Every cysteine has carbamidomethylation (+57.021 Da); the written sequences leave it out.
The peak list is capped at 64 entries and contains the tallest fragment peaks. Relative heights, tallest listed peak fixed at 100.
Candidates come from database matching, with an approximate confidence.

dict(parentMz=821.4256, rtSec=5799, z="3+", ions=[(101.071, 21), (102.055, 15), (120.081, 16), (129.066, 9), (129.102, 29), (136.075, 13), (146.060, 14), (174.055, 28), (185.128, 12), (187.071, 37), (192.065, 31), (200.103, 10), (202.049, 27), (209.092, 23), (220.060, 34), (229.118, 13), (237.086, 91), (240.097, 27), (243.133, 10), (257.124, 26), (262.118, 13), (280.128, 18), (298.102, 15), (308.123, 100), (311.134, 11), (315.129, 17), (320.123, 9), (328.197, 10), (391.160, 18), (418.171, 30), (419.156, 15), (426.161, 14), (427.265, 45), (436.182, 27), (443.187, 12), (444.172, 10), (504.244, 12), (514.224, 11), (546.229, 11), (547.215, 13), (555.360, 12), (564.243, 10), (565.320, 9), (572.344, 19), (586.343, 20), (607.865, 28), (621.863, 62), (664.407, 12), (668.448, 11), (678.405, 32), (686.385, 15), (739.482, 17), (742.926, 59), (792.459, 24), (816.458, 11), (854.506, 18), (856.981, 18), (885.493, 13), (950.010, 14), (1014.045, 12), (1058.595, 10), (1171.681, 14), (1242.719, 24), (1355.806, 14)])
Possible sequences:
1) KGAAVKLADFGLAIEVEGEQQAW[Dioxidation] (fairly high, 90%)
Modified residues: dioxidation on W23; Intensity explained: 70%; Cleavages seen: 18 of 22; Organism: Homo sapiens; Precursor neutral mass: 2461.255 Da
Peak assignments:
237.086,y1+
308.123,y2+
436.182,y3+
564.243,y4+
328.197,b4+
427.265,b5+
555.360,b6+
668.448,b7+
739.482,b8+
854.506,b9+
1058.595,b11+
1171.681,b12+
586.343,b12++
1242.719,b13+
621.863,b13++
1355.806,b14+
678.405,b14++
742.926,b15++
792.459,b16++
856.981,b17++
885.493,b18++
950.010,b19++
1014.045,b20++
418.171,y3-H2O+
419.156,y3-NH3+
546.229,y4-H2O+
547.215,y4-NH3+
120.081,b3-H2O++
129.066,int. GA
185.128,int. LA
187.071,int. AD
200.103,int. QA
229.118,int. EV
243.133,int. IE
257.124,int. QQ
315.129,int. GEQ
320.123,int. DFG
391.160,int. ADFG
443.187,int. GEQQ
444.172,int. EGEQ
101.071,imm Q
102.055,imm E

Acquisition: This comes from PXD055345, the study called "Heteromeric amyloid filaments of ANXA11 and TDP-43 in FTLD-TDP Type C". In terms of species, the sample is from Homo sapiens. Recorded for this sample: material: prefrontal cortex, sarkosyl-insoluble filament extract; clinical group: FTLD-TDP type C; extract: sarkosyl-insoluble, chymotrypsin digest; fraction: 5. Proteolysis: chymotrypsin. Setup: Q Exactive Plus, HCD.